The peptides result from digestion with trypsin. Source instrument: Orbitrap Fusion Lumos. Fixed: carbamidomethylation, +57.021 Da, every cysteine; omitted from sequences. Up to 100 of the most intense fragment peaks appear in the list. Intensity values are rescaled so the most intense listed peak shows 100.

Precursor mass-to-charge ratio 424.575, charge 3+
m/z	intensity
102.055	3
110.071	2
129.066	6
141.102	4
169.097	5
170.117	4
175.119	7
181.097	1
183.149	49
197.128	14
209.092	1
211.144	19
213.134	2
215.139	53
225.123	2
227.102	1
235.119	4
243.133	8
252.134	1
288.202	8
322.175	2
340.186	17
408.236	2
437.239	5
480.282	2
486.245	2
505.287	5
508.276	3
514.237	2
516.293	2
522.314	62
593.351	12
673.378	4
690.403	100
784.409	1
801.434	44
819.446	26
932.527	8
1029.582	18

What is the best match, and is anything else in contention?
* EIPIEPAPHLR, 0.99

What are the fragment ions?
690.403 is y(6)+; 522.314 is y(4)+; 215.139 is a(2)+; 183.149 is internal IP-CO; 801.434 is y(7)-H2O+; 819.446 is y(7)+; 211.144 is internal IP; 1029.582 is y(9)+; 340.186 is b(3)+; 593.351 is y(5)+; 243.133 is b(2)+; 288.202 is y(2)+; 932.527 is y(8)+; 175.119 is y(1)+; 169.097 is internal PA; 505.287 is y(4)-NH3+; 437.239 is internal PIEP; 141.102 is internal PA-CO; 673.378 is y(6)-NH3+; 235.119 is internal PH; 102.055 is a(1)+; 508.276 is internal PIEPA; 408.236 is y(3)-NH3+; 225.123 is b(2)-H2O+; 213.134 is y(3)++; 322.175 is b(3)-H2O+; 110.071 is imm. H; 516.293 is internal PAPHL; 227.102 is internal EP; 209.092 is internal EP-H2O